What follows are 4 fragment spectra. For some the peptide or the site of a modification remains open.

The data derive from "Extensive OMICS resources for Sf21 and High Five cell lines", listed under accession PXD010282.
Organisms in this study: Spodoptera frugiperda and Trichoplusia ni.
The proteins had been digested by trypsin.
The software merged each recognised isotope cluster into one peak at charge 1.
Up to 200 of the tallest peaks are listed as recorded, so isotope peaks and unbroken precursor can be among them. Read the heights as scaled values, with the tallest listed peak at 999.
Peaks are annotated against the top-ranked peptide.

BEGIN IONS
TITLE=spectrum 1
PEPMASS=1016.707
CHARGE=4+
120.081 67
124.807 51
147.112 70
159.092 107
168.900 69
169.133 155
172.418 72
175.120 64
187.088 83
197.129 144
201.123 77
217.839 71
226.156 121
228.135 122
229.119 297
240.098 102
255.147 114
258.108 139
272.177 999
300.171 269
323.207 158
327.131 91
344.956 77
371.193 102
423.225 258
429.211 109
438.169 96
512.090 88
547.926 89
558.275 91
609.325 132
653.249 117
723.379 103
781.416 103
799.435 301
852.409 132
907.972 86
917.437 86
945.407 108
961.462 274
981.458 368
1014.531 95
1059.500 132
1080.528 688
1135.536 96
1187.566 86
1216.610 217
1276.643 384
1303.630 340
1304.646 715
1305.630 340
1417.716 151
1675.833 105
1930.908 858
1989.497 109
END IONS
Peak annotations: 147.112 y1 +K; 423.225 y3 +FE; 609.325 y5 +SV; 723.379 y6 +N; 852.409 y7 +E; 981.458 y8 +E; 1080.528 y9 +V; 1276.643 y11 +PV; 327.131 b3 +[Gln->pyro-Glu]-QNT; 438.169 b4-H2O; 653.249 b6-H2O; 323.207 internal PPK; 120.081 F immonium
Peptide matches:
* [Gln->pyro-Glu]-QNTENTEEKNDNEDEDTPPKVEFTPVVEENSVFEK [probable, 90%]
Chemical formula: C172H259N43O71
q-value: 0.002

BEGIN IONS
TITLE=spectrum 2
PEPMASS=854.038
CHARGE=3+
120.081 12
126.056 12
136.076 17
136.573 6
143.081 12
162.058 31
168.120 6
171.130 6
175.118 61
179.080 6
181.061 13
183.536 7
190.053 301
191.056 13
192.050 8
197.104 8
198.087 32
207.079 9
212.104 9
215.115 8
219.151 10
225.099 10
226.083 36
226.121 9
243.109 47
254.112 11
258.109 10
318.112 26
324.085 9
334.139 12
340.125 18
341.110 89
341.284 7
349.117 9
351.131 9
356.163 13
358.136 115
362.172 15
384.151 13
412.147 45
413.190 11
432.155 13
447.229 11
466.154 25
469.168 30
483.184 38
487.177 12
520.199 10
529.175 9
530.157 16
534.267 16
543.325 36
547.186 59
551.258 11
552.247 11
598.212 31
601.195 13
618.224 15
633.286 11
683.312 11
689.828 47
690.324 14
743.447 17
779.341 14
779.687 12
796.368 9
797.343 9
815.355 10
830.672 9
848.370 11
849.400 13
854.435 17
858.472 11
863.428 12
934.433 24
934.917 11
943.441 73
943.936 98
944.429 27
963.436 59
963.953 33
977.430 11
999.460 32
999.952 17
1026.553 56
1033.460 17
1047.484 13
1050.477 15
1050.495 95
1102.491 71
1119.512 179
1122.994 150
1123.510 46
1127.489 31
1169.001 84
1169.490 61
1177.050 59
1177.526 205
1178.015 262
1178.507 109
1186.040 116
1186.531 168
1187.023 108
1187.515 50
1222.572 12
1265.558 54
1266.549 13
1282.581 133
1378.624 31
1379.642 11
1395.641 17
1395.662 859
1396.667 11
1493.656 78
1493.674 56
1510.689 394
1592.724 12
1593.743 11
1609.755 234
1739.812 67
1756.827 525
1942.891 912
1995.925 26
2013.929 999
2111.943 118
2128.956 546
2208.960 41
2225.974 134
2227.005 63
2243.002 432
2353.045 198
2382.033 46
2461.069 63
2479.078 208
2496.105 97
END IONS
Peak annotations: no assignments
Peptide matches: no reliable match

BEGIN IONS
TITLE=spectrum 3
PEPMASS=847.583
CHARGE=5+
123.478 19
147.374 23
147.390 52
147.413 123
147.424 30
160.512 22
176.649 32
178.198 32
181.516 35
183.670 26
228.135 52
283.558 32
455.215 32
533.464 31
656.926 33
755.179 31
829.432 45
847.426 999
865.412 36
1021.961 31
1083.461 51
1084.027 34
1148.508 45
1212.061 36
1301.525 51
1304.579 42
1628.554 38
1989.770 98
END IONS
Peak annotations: 1083.461 y10; 1301.525 y12 +SM; 1304.579 y24^2; 228.135 b2 +VQ
Peptide matches:
* VQETIETC[Carbamidomethyl]HKEPSSSEPKPEVEPQSVSMDENSSDSTTK [possible, 60%]

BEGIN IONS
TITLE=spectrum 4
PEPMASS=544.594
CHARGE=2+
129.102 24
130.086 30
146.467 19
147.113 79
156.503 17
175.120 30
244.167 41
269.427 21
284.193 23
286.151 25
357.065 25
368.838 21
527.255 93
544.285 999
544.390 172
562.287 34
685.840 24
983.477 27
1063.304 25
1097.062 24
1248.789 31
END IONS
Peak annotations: no assignments
Peptide matches: no confident match